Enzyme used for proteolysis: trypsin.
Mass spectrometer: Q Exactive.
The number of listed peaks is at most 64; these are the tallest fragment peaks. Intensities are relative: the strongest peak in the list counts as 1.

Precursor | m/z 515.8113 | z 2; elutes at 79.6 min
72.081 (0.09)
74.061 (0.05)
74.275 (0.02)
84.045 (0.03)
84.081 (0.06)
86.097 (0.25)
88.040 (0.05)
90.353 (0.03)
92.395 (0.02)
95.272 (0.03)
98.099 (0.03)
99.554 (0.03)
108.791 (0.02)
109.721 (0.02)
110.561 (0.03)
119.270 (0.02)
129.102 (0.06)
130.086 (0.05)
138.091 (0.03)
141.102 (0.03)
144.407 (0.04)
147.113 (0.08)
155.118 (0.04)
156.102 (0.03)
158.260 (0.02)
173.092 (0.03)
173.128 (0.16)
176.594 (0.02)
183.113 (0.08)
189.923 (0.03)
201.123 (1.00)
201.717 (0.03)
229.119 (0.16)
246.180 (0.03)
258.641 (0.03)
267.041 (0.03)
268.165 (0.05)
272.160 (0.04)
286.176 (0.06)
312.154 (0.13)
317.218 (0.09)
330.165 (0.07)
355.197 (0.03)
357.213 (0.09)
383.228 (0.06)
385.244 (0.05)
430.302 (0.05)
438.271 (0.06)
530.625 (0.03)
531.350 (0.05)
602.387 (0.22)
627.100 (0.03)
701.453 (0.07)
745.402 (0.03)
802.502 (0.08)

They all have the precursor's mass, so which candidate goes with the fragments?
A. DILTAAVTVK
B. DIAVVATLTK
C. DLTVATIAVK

Candidate C. b and y ions matched: 4 for A, 3 for B and 10 for C.

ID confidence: very strong
Identified fragments:
y1: 147.11
y2: 246.18
y3: 317.22
y4: 430.30
y5: 531.35
y6: 602.39
y7: 701.45
y8: 802.50
b2: 229.12
b3: 330.17
y1-H2O: 129.10
y1-NH3: 130.09
b3-H2O: 312.15
a1: 88.04
a2: 201.12
int. AT: 173.09
int. ATI-H2O: 268.17
int. TVA: 272.16
int. ATI: 286.18
int. ATIA: 357.21
int. LTVA: 385.24
immonium V: 72.08
immonium T: 74.06
immonium K-NH3: 84.08
immonium L/I: 86.10